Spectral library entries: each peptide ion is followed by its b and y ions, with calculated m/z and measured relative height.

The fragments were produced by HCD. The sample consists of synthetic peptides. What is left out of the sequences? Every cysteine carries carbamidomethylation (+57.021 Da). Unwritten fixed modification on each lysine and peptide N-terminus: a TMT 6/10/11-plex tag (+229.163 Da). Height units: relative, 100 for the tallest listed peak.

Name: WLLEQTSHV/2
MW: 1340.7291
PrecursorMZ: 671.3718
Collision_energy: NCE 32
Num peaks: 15
255.145 100 y2
342.177 29 y3
416.250 18 b1
443.225 11 y4
529.334 23 b2
571.283 6 y5
612.832 45 b8^2
642.418 34 b3
700.326 5 y6
771.460 40 b4
813.410 4 y7
899.519 32 b5
926.494 5 y8
1000.567 36 b6
1087.599 61 b7

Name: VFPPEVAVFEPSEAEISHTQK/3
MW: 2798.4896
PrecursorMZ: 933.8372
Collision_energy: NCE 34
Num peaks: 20
329.239 41 b1
371.724 11 y4^2
376.276 26 y1
415.240 12 y5^2
476.307 84 b2
504.334 38 y2
571.822 11 y8^2
605.382 57 y3
728.386 70 y11^2
742.441 39 y4
799.455 100 b5
829.473 74 y5
898.524 29 b6
942.557 26 y6
969.561 75 b7
1068.629 42 b8
1071.600 11 y7
1215.698 25 b9
1344.740 39 b10
1455.764 63 y11

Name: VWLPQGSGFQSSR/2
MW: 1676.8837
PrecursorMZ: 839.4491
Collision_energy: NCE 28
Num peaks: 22
175.119 10 y1
262.151 3 y2
329.239 95 b1
349.183 3 y3
477.242 2 y4
515.318 71 b2
525.752 10 y10^2
582.294 2 y11^2
624.310 1 y5
628.402 100 b3
681.331 3 y6
768.363 2 y7
825.385 6 y8
853.513 5 b5
910.535 2 b6
953.444 2 y9
997.567 2 b7
1050.496 69 y10
1163.580 12 y11
1201.657 2 b9
1329.715 1 b10
1349.660 20 y12